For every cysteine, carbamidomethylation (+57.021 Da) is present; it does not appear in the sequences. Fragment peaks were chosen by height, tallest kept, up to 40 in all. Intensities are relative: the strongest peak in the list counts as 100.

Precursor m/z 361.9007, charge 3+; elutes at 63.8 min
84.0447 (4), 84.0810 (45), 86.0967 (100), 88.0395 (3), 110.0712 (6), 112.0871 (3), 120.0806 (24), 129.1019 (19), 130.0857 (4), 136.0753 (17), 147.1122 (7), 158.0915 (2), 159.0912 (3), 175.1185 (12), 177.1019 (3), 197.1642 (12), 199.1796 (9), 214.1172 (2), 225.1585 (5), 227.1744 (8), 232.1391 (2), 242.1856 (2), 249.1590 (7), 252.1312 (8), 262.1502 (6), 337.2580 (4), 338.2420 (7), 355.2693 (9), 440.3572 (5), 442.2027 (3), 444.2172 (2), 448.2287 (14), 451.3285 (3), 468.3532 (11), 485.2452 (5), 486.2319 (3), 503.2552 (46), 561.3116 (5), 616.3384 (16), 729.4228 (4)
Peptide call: LKILQAELR
Posterior probability: 95%
Elemental formula: C49H90N14O13
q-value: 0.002
Source protein: Testis-expressed protein 13A (Tex13a, A2AFS9)
Neutral mass: 1082.680 Da
Fragment ions:
  84.0447 immonium E-H2O
  84.0810 immonium K-NH3
  86.0967 immonium L/I
  112.0871 immonium R-NH3
  158.0915 y1-NH3
  175.1185 y1
  225.1585 b2-NH3
  242.1856 b2
  337.2580 b3-H2O
  338.2420 b3-NH3
  355.2693 b3
  440.3572 a4
  451.3285 b4-NH3
  468.3532 b4
  616.3384 y5
  729.4228 y6

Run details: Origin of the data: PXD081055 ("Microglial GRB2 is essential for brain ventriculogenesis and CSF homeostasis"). Taxon: Mus musculus. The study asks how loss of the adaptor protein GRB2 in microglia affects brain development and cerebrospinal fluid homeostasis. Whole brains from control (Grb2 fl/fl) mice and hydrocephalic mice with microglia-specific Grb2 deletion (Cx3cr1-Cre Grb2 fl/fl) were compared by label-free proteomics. Experimental condition: material: whole brain; genotype: wild type (Grb2 fl/fl control). For digestion, trypsin was used. Peptides were fragmented with HCD and the spectra were recorded on Q Exactive Plus.